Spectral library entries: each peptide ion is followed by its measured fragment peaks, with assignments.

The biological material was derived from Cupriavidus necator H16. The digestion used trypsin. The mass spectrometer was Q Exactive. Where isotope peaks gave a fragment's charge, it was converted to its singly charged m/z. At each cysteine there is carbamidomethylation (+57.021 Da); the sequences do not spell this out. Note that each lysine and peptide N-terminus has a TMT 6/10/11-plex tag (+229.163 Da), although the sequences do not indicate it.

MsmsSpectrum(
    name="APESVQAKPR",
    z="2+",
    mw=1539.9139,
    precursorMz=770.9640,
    peakList={112.088: (1, "imm. R-NH3"), 120.082: 1, 155.127: 2, 173.150: 5, 175.120: (3, "y1"), 175.157: 2, 186.154: 3, 230.171: (34, "cleaved tag"), 272.173: (3, "y2"), 273.214: (14, "a1"), 287.193: 1, 301.209: (23, "b1"), 303.224: 3, 331.219: 8, 376.277: 1, 390.255: 1, 418.251: 5, 477.289: 2, 487.272: 1, 505.283: 7, 527.303: (2, "b3"), 614.335: (1, "b4"), 624.356: 4, 652.352: 6, 670.363: 3, 684.895: 1, 700.467: (1, "y4"), 709.411: 2, 713.933: 1, 727.379: 2, 753.398: 4, 761.960: (1, "precursor-H2O^2"), 828.527: (1, "y5"), 841.463: (1, "b6"), 969.557: 3, 1014.629: (5, "y7"), 1115.637: 3, 1143.673: (1, "y8"), 1223.697: (3, "y9-NH3"), 1240.723: (40, "y9"), 1269.760: (4, "b8"), 1311.759: 4, 1368.777: 5, 1384.821: 3, 1385.804: 29, 1480.894: 3, 1523.900: 12, 1540.925: (100, "precursor")}
)
Probability correct: 0.99

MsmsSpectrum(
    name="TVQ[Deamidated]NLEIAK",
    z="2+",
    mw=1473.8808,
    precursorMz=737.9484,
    peakList={101.072: 5, 102.056: (3, "imm. E"), 110.072: 4, 112.088: 7, 115.088: 3, 120.082: 8, 136.077: 8, 143.119: 4, 145.062: 5, 158.094: 8, 167.094: 4, 173.151: 15, 175.120: 24, 186.154: 9, 201.124: 3, 216.099: 7, 230.152: 5, 230.172: (73, "cleaved tag"), 244.095: 7, 246.157: 3, 258.145: 5, 273.214: 7, 287.193: 3, 301.209: 15, 303.225: (5, "a1"), 313.245: 3, 315.168: 3, 331.220: (12, "b1"), 345.199: 3, 358.230: 4, 359.122: 9, 361.201: 8, 372.284: 3, 376.278: (26, "y1"), 386.205: 3, 400.279: 9, 416.264: 8, 430.289: (6, "b2"), 447.315: (16, "y2"), 505.321: 6, 515.304: 3, 544.333: 3, 559.332: (8, "b3"), 560.400: (11, "y3"), 644.378: 4, 673.374: (9, "b4"), 689.442: (6, "y4"), 742.433: 4, 758.466: (3, "a5"), 786.459: (5, "b5"), 802.524: (3, "y5"), 901.481: 5, 915.502: (15, "b6"), 916.577: (4, "y6"), 1002.526: 6, 1028.588: (6, "b7"), 1045.617: (4, "y7"), 1099.629: (3, "b8"), 1144.687: (4, "y8"), 1301.664: 9, 1319.784: 27, 1455.800: 12, 1456.915: 9, 1474.906: 100}
)
Probability correct: 0.99

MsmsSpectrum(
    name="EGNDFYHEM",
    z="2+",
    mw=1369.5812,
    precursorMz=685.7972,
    peakList={101.072: 4, 102.056: (5, "imm. E"), 110.072: (100, "imm. H"), 112.088: 3, 120.082: (20, "imm. F"), 136.077: (42, "imm. Y"), 143.119: 15, 144.078: 16, 167.057: 3, 172.073: 3, 173.093: 5, 173.151: 9, 175.120: 10, 177.103: 4, 186.154: 5, 213.089: 3, 230.172: (54, "cleaved tag"), 239.116: 4, 243.146: 4, 247.199: 3, 249.100: 4, 249.162: 3, 256.204: 4, 267.111: 12, 273.214: 4, 276.173: 6, 290.081: 4, 301.131: 4, 301.210: 4, 306.183: 12, 315.261: 7, 323.139: 8, 334.179: 4, 343.256: 18, 351.132: 9, 355.071: 3, 358.231: 9, 359.029: 12, 359.215: (6, "b1"), 376.278: 13, 386.299: 4, 414.294: 45, 416.163: (9, "y3"), 443.321: 3, 471.316: 8, 473.331: 10, 485.367: 7, 513.362: 37, 530.281: (3, "b3"), 573.324: 3, 622.342: 8, 645.307: (52, "b4"), 764.380: (8, "a5"), 792.376: (33, "b5"), 874.480: 3, 927.445: (15, "a6"), 955.440: (25, "b6"), 961.506: 4, 973.616: 5, 975.416: 4, 1087.663: 5, 1098.576: 3, 1310.642: 3, 1369.755: 3}
)
Probability correct: 0.95

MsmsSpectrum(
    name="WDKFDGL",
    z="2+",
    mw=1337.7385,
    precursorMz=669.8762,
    peakList={102.056: 2, 110.072: 4, 112.088: 2, 120.082: (8, "imm. F"), 136.077: 9, 143.119: 4, 155.083: 2, 155.127: 4, 156.124: 2, 158.094: 2, 159.093: (8, "imm. W"), 169.135: 3, 171.114: (2, "y2-H2O"), 173.151: 12, 175.120: 10, 186.154: 8, 197.130: 3, 230.172: (66, "cleaved tag"), 301.210: 3, 329.241: 3, 376.278: 6, 388.257: (4, "a1"), 400.278: 2, 416.251: (6, "b1"), 508.291: 5, 529.321: 6, 531.279: (23, "b2"), 548.305: 2, 620.362: (5, "internal DKF"), 642.405: 4, 657.416: 2, 699.426: 16, 733.421: 3, 734.420: 5, 735.386: (3, "internal DKFD"), 781.386: 2, 808.481: (11, "y5"), 812.509: 3, 838.406: 8, 853.492: 3, 880.489: 2, 881.487: 5, 888.539: (6, "b3"), 921.469: 3, 923.509: (8, "y6"), 978.492: 2, 995.517: 8, 996.514: 19, 1007.612: (6, "a4"), 1035.606: (5, "b4"), 1052.630: 3, 1053.535: 3, 1055.595: 2, 1070.545: 9, 1078.650: 5, 1109.584: 6, 1116.631: 2, 1150.635: (66, "b5"), 1166.611: 7, 1183.630: 61, 1207.655: (4, "b6"), 1225.667: 25, 1320.741: 3, 1338.750: (100, "precursor")}
)
Probability correct: 0.98